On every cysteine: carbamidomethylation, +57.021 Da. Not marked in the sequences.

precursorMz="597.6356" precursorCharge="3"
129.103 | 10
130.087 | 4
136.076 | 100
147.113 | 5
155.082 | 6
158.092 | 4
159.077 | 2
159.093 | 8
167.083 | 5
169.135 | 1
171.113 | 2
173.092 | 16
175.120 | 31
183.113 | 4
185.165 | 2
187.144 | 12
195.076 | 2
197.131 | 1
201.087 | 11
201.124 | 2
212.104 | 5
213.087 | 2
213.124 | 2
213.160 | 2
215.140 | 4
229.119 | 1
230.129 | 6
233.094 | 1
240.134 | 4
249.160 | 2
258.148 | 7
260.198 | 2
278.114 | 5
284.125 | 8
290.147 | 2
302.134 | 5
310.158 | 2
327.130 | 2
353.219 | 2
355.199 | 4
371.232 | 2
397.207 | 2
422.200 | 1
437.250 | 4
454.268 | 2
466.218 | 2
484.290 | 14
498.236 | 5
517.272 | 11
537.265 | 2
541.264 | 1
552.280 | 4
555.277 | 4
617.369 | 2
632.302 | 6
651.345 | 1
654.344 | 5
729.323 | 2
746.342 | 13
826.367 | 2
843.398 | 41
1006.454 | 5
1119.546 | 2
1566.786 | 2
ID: AETISAVLYPNDNLDR
Est. probability: 0.99
PTMs: none | Chemical formula: C77H123N21O28 | Share of listed intensity explained: 75% | Cleavages seen: 10 of 15 | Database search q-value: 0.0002 | Protein: Alpha-1,4 glucan phosphorylase (SMACR_09126, A0A8S8ZGG3) | Observed mass: 1789.885 Da | Stretches of unproven order: A1-E2, I4-V7, N13-L14
Explained peaks: 136.076 (immonium Y) | 158.092 (y_1-NH3) | 159.077 (internal SA) | 171.113 (internal AV) | 173.092 (a_2) | 175.120 (y_1) | 183.113 (internal IS-H2O) | 185.165 (internal VL-CO) | 187.144 (internal TI-CO) | 197.131 (internal TI-H2O) | 201.087 (b_2) | 201.124 (internal IS) | 212.104 (internal PN) | 213.160 (internal VL) | 215.140 (internal TI) | 229.119 (internal LD) | 240.134 (internal SAV-H2O) | 258.148 (internal SAV) | 284.125 (b_3-H2O) | 290.147 (y_2) | 302.134 (b_3) | 327.130 (internal PND) | 371.232 (internal ISAV) | 397.207 (b_4-H2O) | 422.200 (y_7++) | 517.272 (y_4) | 555.277 (b_6-H2O) | 632.302 (y_5) | 654.344 (b_7-H2O) | 729.323 (y_6-NH3) | 746.342 (y_6) | 826.367 (y_7-NH3) | 843.398 (y_7) | 1006.454 (y_8) | 1119.546 (y_9)

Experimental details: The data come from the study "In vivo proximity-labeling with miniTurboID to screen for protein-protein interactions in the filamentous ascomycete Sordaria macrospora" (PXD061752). The biological source of the sample is Sordaria macrospora. Experimental condition: material: mycelium, biotin affinity-enriched proteins; medium: Biomalt maize medium. Proteins were digested with trypsin. These spectra were measured on Q Exactive HF. Fragments with a clear isotope pattern were recalculated as singly charged ions.